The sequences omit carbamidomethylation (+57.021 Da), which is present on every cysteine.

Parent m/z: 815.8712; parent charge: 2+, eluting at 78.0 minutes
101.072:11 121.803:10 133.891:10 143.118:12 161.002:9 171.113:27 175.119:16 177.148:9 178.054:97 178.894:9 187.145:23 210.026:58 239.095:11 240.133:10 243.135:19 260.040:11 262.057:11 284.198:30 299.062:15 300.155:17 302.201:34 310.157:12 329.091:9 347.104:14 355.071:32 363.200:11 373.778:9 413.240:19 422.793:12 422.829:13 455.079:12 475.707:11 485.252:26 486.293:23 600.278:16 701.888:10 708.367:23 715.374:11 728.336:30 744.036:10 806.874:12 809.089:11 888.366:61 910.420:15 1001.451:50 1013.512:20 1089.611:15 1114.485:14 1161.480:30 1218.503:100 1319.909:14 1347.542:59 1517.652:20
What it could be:
1) IGLEGCLCQDFYR, probability 0.99
Chemical formula: C70H107N19O22S2 | Calculated mass: 1629.7279 Da | Precursor mass error: -0.1 ppm | Intensity explained: 49% | Organism: Homo sapiens
Annotation:
* 101.072 = immonium Q
* 143.118 = a2
* 171.113 = b2
* 175.119 = y1
* 243.135 = int LE
* 284.198 = b3
* 300.155 = int GLE
* 329.091 = int EGC-H2O
* 347.104 = int EGC
* 413.240 = b4
* 485.252 = y3
* 600.278 = y4
* 728.336 = y5
* 806.874 = precursor-H2O++
* 888.366 = y6
* 1001.451 = y7
* 1161.480 = y8
* 1218.503 = y9
* 1347.542 = y10
* 1517.652 = y12

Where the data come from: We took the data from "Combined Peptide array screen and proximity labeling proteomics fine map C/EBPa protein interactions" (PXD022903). The sample derives from Homo sapiens. Experimental condition: strain: NB4; material: cells; extract: neutravidin pulldown of biotinylated proteins; method: BioID, label-free DDA, Q Exactive HF-X. Digestion protease: trypsin. Peptides were fragmented with HCD.